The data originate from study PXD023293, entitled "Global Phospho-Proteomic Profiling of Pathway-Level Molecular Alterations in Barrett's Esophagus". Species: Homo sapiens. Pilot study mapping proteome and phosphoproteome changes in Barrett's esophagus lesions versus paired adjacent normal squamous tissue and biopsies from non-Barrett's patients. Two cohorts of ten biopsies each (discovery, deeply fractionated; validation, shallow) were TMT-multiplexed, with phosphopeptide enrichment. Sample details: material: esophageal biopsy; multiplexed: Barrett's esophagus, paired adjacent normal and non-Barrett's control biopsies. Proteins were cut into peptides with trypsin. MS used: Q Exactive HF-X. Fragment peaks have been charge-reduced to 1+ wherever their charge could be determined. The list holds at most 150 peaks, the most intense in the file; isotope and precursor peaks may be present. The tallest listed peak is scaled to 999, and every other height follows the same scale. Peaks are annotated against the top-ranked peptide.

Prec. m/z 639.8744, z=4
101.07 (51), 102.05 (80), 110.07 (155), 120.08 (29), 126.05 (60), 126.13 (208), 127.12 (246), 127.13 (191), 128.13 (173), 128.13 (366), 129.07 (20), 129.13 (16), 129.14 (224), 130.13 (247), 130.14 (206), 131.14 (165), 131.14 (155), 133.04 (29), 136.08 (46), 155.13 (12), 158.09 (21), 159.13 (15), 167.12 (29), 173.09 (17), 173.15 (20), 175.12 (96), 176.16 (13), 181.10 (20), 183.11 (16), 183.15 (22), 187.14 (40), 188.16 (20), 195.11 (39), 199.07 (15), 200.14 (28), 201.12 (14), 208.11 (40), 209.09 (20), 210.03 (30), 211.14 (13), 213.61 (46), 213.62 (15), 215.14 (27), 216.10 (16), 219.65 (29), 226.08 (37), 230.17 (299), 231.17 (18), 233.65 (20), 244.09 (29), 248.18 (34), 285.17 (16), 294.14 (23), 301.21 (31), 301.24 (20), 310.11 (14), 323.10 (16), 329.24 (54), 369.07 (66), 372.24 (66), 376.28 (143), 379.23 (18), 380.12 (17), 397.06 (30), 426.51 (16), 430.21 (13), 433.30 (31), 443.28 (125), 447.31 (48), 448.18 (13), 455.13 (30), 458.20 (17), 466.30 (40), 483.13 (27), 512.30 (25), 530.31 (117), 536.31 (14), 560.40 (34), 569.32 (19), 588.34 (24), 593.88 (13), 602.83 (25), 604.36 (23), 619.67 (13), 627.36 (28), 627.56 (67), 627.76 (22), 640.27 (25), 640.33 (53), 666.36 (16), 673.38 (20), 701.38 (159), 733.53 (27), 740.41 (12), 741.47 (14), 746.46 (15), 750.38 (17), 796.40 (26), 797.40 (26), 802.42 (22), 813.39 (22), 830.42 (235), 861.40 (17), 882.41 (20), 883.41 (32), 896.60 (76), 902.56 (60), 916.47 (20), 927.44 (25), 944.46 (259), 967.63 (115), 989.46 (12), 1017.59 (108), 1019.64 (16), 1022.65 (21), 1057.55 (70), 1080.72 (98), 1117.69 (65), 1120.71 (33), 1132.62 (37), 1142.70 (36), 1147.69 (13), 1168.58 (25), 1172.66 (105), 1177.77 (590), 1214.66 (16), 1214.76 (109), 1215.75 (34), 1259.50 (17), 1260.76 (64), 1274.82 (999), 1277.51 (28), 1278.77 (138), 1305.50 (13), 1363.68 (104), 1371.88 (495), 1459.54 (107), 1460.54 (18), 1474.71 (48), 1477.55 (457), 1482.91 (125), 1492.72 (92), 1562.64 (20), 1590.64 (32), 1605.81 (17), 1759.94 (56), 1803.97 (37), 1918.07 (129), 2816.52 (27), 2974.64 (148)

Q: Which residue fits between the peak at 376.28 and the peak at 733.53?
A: Difference 357.25, in line with lysine (K) with a TMT 6/10/11-plex tag (residue mass 357.26).

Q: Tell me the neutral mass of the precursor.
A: Computed: 2555.468 Da. Method: (m/z − 1.00728) × 4.

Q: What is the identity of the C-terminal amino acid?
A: Lysine (K).

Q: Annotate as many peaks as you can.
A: 376.28 -> y1 | 733.53 -> y2 | 896.60 -> y3 | 967.63 -> y4 | 1080.72 -> y5 | 1177.77 -> y6 | 1274.82 -> y7 | 1371.88 -> y8 | 301.21 -> b1 | 372.24 -> b2 | 443.28 -> b3 | 530.31 -> b4 | 701.38 -> b6 | 830.42 -> b7 | 944.46 -> b8 | 1057.55 -> b9 | 1482.91 -> y9-NH3 | 512.30 -> b4-H2O | 569.32 -> b5-H2O | 813.39 -> b7-NH3 | 927.44 -> b8-NH3 | 1168.58 -> b10-NH3 | 673.38 -> a6 | 802.42 -> a7 | 916.47 -> a8 | 167.12 -> int PP-CO | 183.15 -> int PL-CO | 195.11 -> int PP | 211.14 -> int PL | 216.10 -> int ASG | 226.08 -> int NE-H2O | 244.09 -> int NE | 379.23 -> int PPLA | 101.07 -> immonium Q | 102.05 -> immonium E | 136.08 -> immonium Y | 230.17 -> cleaved tag | 126.13 -> reporter ion | 127.12 -> reporter ion | 127.13 -> reporter ion | 128.13 -> reporter ion | 128.13 -> reporter ion | 129.13 -> reporter ion | 129.14 -> reporter ion | 130.13 -> reporter ion | 130.14 -> reporter ion | 131.14 -> reporter ion | 131.14 -> reporter ion | 231.17 -> cleaved tag isotope

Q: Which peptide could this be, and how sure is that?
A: (+229.16)-AAASGNENIQPPPLAYK(+229.16)K(+229.16)
Reliability: very strong

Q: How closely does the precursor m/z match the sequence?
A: Computed m/z 639.8743, giving +0.2 ppm error.